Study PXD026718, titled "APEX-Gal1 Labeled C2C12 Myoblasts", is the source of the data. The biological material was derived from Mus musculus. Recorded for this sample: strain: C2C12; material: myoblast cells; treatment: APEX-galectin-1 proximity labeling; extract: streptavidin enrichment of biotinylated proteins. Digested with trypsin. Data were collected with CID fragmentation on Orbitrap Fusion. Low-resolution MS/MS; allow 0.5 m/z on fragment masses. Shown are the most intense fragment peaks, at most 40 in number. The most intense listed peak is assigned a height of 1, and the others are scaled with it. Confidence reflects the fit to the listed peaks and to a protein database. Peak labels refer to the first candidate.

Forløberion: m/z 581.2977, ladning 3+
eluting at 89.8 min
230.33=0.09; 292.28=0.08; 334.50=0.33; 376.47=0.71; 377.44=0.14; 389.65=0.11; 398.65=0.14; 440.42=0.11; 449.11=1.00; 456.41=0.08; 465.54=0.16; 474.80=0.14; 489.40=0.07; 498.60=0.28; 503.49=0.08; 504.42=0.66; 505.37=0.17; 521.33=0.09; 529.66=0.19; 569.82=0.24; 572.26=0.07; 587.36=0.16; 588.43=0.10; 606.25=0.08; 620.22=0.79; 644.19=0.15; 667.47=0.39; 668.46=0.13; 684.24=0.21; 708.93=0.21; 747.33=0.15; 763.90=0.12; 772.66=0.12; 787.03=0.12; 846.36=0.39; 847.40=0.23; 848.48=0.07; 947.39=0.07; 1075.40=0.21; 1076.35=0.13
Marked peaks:
mz,ion
449.11,y5++
620.22,b10++
376.47,y1+
504.42,y2+
846.36,b7+
667.47,y3+
334.50,y3++
498.60,y6++
847.40,b7+ isotope
684.24,b11++
1075.40,b9+
505.37,y2+ isotope
587.36,b5+
465.54,b8-H2O++
644.19,y8++
747.33,b6+
377.44,y1+ isotope
668.46,y3+ isotope
1076.35,b9+ isotope
772.66,y10++
456.41,b4+
947.39,b8+
489.40,y6-H2O++
Ranking:
- VVEQMC[Carbamidomethyl]VTQYQK[TMT6plex]: 0.99
Formula: C72[13C]4H125N18[15N]O23S2 | Calculated mass: 1740.8742 Da | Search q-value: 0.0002 | Measured neutral mass: 1740.871 Da